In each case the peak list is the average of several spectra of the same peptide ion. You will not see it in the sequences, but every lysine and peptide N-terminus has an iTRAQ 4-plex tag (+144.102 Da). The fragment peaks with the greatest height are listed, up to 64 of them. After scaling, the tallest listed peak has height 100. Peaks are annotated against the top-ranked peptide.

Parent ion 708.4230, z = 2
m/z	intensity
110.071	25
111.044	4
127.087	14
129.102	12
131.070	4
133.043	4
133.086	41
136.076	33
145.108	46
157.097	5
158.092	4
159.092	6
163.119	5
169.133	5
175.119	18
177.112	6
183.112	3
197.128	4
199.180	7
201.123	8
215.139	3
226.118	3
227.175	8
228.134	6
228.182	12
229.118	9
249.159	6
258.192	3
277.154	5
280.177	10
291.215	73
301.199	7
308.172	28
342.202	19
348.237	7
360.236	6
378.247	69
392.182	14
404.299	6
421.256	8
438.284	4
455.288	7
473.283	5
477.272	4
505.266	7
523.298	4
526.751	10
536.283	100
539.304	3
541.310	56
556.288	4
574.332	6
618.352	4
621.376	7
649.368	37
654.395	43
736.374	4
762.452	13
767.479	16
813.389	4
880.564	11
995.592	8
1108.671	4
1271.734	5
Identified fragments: 291.215 is y1; 378.247 is y2; 541.310 is y3; 654.395 is y4; 767.479 is y5; 880.564 is y6; 995.592 is y7; 1108.671 is y8; 308.172 is b1; 421.256 is b2; 536.283 is b3; 649.368 is b4; 762.452 is b5; 360.236 is y2-H2O; 523.298 is y3-H2O; 280.177 is a1; 621.376 is a4; 199.180 is LI-CO internal; 201.123 is LD-CO internal; 227.175 is LI internal; 229.118 is LD internal; 249.159 is LY-CO internal; 277.154 is LY internal; 342.202 is LDL internal; 455.288 is LDLI internal; 477.272 is ILYS internal; 136.076 is immonium Y; 145.108 is tag ion
Proposed peptides:
1) YLDLILYSK [secure]
Mods: only the fixed ones
Chemical formula: C63[13C]6H110N12[15N]2O17
Calculated mass: 1414.8315 Da
Residues whose order the peaks leave open: none

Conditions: The sample was prepared from Plasmodium falciparum. Fragmented by HCD.